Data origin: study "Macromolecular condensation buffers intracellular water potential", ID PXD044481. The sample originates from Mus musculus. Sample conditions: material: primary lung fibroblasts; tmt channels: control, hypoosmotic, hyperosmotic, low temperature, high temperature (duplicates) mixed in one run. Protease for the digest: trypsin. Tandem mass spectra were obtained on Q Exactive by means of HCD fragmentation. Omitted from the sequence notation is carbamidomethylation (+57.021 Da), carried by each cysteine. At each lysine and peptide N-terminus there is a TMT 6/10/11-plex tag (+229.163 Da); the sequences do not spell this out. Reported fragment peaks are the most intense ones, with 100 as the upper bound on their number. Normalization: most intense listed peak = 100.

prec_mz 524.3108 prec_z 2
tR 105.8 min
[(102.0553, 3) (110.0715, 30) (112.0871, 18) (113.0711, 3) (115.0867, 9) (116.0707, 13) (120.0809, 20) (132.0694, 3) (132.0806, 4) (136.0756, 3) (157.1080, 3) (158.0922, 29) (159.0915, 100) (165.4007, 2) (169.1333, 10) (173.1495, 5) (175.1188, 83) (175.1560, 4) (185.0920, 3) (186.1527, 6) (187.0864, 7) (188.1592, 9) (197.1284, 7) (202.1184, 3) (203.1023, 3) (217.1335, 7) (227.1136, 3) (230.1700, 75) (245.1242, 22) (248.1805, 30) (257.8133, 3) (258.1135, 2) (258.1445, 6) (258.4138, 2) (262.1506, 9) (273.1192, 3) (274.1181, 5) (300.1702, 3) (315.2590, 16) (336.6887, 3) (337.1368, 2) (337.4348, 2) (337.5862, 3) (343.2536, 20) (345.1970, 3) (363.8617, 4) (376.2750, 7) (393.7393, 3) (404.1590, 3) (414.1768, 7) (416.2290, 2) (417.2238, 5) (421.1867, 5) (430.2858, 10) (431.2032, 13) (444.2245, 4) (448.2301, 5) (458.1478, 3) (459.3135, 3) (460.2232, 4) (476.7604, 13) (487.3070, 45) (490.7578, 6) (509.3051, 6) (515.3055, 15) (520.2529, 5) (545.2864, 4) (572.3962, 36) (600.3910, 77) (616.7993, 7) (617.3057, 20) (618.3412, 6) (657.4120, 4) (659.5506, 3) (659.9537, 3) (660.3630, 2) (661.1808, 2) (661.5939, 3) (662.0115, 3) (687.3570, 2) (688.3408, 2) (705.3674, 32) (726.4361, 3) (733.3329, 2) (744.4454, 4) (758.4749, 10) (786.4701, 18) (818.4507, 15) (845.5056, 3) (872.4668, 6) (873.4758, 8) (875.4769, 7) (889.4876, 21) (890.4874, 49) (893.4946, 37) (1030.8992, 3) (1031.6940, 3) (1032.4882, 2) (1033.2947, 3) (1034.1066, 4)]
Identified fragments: 112.0871 imm. R-NH3; 157.1080 y1-H2O; 158.0922 y1-NH3; 159.0915 imm. W; 175.1188 y1; 230.1700 cleaved tag; 245.1242 y2-NH3; 258.1445 SGL internal; 262.1506 y2; 274.1181 WS internal; 300.1702 LW internal; 315.2590 a1; 343.2536 b1; 430.2858 b2; 431.2032 y3-NH3; 444.2245 SGLW internal; 448.2301 y3; 459.3135 a3; 487.3070 b3; 515.3055 precursor-H2O^2; 572.3962 a4; 600.3910 b4; 618.3412 y5; 687.3570 y6-H2O; 688.3408 y6-NH3; 705.3674 y6; 758.4749 a5; 786.4701 b5
Candidate sequences:
* LSGLWSR | 98%
PTMs: only the fixed ones
Calculated mass: 1046.6076 Da
Backbone bonds with an ion: 6 of 6
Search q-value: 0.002
Protein's organism: Mus musculus